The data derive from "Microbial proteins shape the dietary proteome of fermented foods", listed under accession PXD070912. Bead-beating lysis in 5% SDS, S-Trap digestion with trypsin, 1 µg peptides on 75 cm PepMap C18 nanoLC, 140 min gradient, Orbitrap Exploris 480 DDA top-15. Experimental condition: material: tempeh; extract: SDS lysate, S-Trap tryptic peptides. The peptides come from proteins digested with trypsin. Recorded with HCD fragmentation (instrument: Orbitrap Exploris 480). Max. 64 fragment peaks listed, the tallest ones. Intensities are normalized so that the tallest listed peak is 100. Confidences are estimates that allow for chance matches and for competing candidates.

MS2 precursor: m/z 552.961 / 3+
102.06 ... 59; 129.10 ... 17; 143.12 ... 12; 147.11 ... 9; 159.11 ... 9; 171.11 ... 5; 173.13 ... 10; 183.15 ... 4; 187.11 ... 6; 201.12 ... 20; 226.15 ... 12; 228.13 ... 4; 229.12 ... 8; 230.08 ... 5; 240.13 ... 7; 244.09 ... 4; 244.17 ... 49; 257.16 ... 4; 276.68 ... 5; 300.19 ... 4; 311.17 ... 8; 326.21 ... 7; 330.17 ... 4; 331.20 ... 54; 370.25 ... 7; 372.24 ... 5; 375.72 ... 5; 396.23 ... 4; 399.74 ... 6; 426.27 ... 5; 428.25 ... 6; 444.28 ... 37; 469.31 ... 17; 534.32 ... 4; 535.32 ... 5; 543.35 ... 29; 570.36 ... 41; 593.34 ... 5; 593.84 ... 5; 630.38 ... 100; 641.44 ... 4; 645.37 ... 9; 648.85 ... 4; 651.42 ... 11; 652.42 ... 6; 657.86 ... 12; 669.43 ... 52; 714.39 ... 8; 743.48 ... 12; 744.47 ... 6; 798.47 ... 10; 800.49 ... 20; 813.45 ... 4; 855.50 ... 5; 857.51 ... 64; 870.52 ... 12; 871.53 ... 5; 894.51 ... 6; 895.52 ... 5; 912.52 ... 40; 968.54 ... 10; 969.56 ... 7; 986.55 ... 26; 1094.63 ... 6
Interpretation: NDLEN[+0.9840]SLPKPYLPR (prob. 45%)
Identified fragments: 645.37 [y5+], 870.52 [y7+], 593.34 [y10++], 657.86 [y11++], 714.39 [y12++], 230.08 [b2+], 648.85 [y11-H2O++], 102.06 [imm. E], 593.84 [y10++ isotope]